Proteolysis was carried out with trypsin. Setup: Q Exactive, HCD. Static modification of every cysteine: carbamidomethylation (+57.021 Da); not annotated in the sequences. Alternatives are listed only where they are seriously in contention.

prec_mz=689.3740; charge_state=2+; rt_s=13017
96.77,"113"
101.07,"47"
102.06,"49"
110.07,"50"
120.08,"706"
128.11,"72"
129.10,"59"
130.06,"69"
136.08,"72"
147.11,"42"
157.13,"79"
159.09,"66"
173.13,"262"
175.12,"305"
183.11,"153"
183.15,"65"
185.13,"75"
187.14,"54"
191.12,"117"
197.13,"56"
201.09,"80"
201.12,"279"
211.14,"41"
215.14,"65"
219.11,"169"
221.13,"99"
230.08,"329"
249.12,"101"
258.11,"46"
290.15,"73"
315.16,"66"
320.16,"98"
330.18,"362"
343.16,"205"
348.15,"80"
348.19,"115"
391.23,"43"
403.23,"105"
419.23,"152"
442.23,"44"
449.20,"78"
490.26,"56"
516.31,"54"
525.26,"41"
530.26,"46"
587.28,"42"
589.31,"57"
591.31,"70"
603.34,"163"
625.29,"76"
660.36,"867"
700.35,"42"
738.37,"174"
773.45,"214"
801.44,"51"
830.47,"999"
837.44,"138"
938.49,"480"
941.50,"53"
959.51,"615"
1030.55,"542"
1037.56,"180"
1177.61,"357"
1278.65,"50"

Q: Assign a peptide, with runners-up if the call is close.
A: VTFAEGLGSLLDR [0.99]

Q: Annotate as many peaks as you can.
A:
102.06	immonium E
120.08	immonium F
173.13	a2
175.12	y1
183.11	b2-H2O
191.12	int(FA-CO)
201.09	int(AE)
201.12	b2
219.11	int(FA)
221.13	int(TF-CO)
249.12	int(TF)
258.11	int(AEG)
290.15	y2
315.16	int(GLGS)
320.16	int(TFA)
330.18	b3-H2O
348.15	int(FAE)
348.19	b3
391.23	a4
403.23	y3
419.23	b4
449.20	int(TFAE)
516.31	y4
530.26	b5-H2O
587.28	b6-H2O
589.31	y11^2
603.34	y5
660.36	y6
773.45	y7
830.47	y8
941.50	y9-H2O
959.51	y9
1030.55	y10
1177.61	y11
Probably mixed in: DNLVTVIESAYR/2 at m/z 690.36, with b2 230.08, b3 343.16, b4 442.23, y5 625.29, y6 738.37, y7 837.44, y8 938.49, y9 1037.56